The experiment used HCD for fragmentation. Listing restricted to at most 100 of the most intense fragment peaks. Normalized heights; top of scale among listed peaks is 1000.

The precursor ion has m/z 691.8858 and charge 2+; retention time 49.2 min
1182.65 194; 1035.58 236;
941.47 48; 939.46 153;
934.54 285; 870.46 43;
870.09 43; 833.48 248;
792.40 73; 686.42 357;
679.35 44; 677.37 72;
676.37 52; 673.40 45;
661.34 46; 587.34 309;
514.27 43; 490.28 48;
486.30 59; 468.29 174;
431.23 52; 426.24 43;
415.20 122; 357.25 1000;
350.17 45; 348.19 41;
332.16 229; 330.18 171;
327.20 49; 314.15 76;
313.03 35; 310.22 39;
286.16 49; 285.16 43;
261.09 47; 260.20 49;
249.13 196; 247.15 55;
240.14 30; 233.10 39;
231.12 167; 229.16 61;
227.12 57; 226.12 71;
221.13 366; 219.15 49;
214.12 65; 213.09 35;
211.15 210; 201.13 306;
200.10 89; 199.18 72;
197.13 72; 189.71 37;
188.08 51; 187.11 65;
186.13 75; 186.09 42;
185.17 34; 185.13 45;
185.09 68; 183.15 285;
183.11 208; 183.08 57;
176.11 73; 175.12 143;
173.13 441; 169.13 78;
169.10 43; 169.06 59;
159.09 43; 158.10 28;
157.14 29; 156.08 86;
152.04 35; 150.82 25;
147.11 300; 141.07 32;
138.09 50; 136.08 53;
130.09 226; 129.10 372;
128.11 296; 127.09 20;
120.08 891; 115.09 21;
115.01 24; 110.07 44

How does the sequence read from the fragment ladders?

Since the precursor at m/z 691.8858 has charge 2+, its neutral mass is 1381.757 Da.

Stepping through the y ions from the C-terminus, beginning from water plus a proton (19.018):
y1 147.11: +128.09 = K
y2 260.20: +113.09 = L/I
y3 357.25: +97.05 = P
y4 486.30: +129.05 = E
y5 587.34: +101.04 = T
y6 686.42: +99.08 = V
y7 833.48: +147.06 = F
y8 934.54: +101.06 = T
y9 1035.58: +101.04 = T
y10 1182.65: +147.07 = F
From the last y ion to the intact peptide (MH+): 200.11 = a gap consistent with L/I + S, or T + V

Starting from a proton (1.007), the b series reads from the N-terminus:
b2 201.13: +200.12 = a gap consistent with L/I + S, or T + V
b3 348.19: +147.06 = F

Sequence with mass gaps: [200.12]FTTFVTEPLK. Mass does not tell L from I, so L stands for either.

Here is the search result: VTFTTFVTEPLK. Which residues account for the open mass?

VT weighs 200.116, for the gap of 200.12.
Total: 1381.749 Da calculated, 1381.757 Da from the precursor.

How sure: very strong
Peak annotations:
m/z 147.11: y1
m/z 260.20: y2
m/z 357.25: y3
m/z 486.30: y4
m/z 587.34: y5
m/z 686.42: y6
m/z 833.48: y7
m/z 934.54: y8
m/z 1035.58: y9
m/z 1182.65: y10
m/z 201.13: b2
m/z 348.19: b3
m/z 129.10: y1-H2O
m/z 130.09: y1-NH3
m/z 468.29: y4-H2O
m/z 183.11: b2-H2O
m/z 330.18: b3-H2O
m/z 431.23: b4-H2O
m/z 679.35: b6-H2O
m/z 173.13: a2
m/z 183.15: internal PL-CO
m/z 211.15: internal PL
m/z 219.15: internal FV-CO
m/z 221.13: internal TF-CO
m/z 231.12: internal TF-H2O
m/z 247.15: internal FV
m/z 249.13: internal TF
m/z 332.16: internal TFT-H2O
m/z 350.17: internal TFT
m/z 120.08: immonium F